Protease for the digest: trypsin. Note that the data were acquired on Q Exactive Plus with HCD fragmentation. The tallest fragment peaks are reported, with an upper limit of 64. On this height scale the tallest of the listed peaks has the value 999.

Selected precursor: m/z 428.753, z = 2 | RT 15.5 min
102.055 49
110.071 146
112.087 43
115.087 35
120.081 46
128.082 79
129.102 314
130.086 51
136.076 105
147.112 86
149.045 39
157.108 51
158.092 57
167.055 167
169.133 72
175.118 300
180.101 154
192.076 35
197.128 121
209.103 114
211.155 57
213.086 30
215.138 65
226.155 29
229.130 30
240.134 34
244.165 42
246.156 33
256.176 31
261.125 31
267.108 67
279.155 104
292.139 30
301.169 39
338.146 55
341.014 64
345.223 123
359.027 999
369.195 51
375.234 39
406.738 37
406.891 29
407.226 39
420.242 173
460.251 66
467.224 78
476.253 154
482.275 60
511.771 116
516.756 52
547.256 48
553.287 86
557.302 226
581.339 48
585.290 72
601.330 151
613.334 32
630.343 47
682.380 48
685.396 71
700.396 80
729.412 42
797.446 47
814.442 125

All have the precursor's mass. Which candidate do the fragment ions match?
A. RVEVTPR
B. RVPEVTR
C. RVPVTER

B, i.e. RVPEVTR.

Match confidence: 0.98
Explained peaks:
102.055: imm. E
112.087: imm. R-NH3
157.108: y1-H2O
158.092: y1-NH3
175.118: y1
256.176: b2
301.169: y5^2
375.234: y3
420.242: prec-NH3^2
482.275: b4
581.339: b5
601.330: y5
682.380: b6
700.396: y6
Likely co-fragmented peptide: LM(ox)AHEKPDVAR/3 at m/z 428.22, with y2 246.156, b2 261.125, y3 345.223, y4 460.251, y5 557.302, y6 685.396, y7 814.442